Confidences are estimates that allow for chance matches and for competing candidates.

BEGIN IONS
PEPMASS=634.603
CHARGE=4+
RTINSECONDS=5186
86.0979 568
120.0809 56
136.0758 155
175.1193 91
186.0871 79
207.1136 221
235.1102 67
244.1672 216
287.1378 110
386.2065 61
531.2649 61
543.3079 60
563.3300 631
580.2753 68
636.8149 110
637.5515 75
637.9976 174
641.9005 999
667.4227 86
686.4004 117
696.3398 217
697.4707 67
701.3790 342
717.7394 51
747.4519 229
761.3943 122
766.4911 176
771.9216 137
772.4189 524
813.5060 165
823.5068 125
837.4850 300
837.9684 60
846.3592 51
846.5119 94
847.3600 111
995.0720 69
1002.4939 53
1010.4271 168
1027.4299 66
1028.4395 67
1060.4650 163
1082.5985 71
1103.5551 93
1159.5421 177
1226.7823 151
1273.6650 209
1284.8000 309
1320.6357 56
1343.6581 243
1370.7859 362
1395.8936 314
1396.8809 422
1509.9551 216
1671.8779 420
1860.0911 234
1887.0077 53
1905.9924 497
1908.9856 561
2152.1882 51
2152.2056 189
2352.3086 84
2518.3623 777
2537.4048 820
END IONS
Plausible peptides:
* ANTVYEGEYLLGTSIARPLIAKR, 90%
Modified residues: none
Molecular formula: C114H187N31O34
Bond coverage: 9 of 22
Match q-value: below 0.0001
Source protein: Argininosuccinate synthase (argG, Q3K7K0)
Residues: 80-102
Organism: Pseudomonas fluorescens
Neutral mass: 2534.383 Da
Interpreted peaks:
- 86.0979: immonium L/I
- 136.0758: immonium Y
- 175.1193: y1
- 186.0871: b2
- 244.1672: y4^2+
- 287.1378: b3
- 386.2065: b4
- 531.2649: b5-18
- 641.9005: y12^2+
- 697.4707: y6
- 846.3592: b8-18
- 847.3600: b8-17
- 1010.4271: b9-17
- 1027.4299: b9
- 1028.4395: b9 isotope
- 1395.8936: y13

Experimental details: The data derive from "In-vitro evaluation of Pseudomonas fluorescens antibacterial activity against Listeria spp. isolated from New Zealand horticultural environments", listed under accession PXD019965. The sample analysed here came from Pseudomonas fluorescens. Cultures grown 24 h in BHI broth, pelleted; whole-cell lysates urea-denatured, cysteines alkylated with iodoacetamide, trypsin digested; nanoLC-MS/MS on TripleTOF 6600 with information-dependent acquisition, ProteinPilot search against UniProt P. fluorescens. Recorded for this sample: material: cells; medium: BHI broth; time: 24 h growth; extract: whole-cell lysate, tryptic digest. Digestion: trypsin. MS used: TripleTOF 6600.